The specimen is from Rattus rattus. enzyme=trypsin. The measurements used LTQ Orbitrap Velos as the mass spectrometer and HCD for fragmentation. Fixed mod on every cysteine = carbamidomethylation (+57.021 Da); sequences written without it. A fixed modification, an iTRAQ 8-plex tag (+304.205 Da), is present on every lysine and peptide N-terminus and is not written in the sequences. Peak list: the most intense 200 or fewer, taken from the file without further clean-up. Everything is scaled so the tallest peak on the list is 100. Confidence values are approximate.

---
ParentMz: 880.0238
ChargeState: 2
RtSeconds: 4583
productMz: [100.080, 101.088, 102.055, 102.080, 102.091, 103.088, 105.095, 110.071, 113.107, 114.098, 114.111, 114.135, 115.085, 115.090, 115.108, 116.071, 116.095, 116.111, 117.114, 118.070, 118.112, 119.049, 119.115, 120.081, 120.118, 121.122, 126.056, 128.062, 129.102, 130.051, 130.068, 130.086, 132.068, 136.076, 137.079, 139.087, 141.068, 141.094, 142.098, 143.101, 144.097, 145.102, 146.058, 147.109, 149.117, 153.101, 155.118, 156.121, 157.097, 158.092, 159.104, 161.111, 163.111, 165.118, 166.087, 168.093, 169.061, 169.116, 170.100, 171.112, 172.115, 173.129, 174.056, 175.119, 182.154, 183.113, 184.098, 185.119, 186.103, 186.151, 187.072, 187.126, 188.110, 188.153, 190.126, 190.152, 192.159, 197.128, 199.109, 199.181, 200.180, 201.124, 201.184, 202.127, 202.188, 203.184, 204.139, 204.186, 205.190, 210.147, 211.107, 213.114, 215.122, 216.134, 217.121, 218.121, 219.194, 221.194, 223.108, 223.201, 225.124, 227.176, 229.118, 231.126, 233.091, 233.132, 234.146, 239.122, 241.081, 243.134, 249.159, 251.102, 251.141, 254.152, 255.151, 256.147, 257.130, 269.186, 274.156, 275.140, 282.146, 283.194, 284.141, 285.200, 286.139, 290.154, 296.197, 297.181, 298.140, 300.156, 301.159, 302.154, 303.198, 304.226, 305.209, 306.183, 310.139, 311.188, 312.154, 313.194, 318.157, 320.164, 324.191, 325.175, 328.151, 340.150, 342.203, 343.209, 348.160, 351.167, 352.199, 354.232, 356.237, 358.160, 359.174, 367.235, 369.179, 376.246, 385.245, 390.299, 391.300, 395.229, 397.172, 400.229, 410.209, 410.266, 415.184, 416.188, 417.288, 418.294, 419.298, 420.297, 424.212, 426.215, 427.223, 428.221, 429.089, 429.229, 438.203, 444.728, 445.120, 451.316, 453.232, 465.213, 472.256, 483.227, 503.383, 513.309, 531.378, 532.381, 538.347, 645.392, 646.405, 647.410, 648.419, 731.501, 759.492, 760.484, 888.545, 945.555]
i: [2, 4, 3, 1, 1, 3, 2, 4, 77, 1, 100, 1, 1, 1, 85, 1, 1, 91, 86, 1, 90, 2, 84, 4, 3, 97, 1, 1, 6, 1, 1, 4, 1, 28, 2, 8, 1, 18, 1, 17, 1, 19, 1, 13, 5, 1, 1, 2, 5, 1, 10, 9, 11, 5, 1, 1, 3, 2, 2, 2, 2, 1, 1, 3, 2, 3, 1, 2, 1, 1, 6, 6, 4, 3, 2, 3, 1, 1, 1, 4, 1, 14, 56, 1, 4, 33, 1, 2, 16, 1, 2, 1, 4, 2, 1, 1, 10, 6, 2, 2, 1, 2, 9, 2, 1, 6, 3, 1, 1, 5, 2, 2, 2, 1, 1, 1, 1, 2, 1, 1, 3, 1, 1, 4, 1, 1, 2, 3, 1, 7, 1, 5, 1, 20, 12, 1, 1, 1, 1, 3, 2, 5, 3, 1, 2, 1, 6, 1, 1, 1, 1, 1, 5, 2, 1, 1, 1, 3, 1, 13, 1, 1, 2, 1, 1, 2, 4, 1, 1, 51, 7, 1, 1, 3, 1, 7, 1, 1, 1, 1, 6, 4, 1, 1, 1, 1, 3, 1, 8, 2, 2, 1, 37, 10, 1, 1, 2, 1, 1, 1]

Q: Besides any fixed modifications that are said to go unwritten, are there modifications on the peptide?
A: Negative.

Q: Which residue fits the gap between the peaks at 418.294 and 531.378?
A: The gap is 113.084, which matches leucine or isoleucine (L/I), residue mass 113.084.

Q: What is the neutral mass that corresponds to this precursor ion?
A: By the relation M = (m/z − 1.00728) × 2, M is 1758.033 Da.

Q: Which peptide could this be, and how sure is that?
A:
- LLDIEGLYSK (confidence 0.99)

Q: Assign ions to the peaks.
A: [(451.316, "y1+"), (538.347, "y2+"), (418.294, "b1+"), (531.378, "b2+"), (646.405, "b3+"), (759.492, "b4+"), (945.555, "b6+"), (390.299, "a1+"), (503.383, "a2+"), (731.501, "a4+"), (282.146, "int IEG-H2O"), (300.156, "int IEG"), (340.150, "int DIE-H2O"), (342.203, "int LDI"), (358.160, "int DIE"), (415.184, "int DIEG"), (102.055, "Imm-E"), (136.076, "Imm-Y"), (305.209, "whole tag"), (113.107, "reporter ion"), (114.111, "reporter ion"), (115.108, "reporter ion"), (116.111, "reporter ion"), (117.114, "reporter ion"), (118.112, "reporter ion"), (119.115, "reporter ion"), (120.118, "reporter ion"), (121.122, "reporter ion"), (137.079, "Imm-Y isotope"), (301.159, "int IEG isotope"), (343.209, "int LDI isotope"), (391.300, "a1+ isotope"), (416.188, "int DIEG isotope"), (419.298, "b1+ isotope"), (420.297, "b1+ 2nd isotope"), (532.381, "b2+ isotope"), (647.410, "b3+ isotope"), (648.419, "b3+ 2nd isotope"), (760.484, "b4+ isotope")]

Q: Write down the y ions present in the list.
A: y1 and y2.

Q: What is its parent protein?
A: Nucleoporin 205 (Nup205, A0A8I5ZJ67, Rattus norvegicus), residues 2016 to 2025.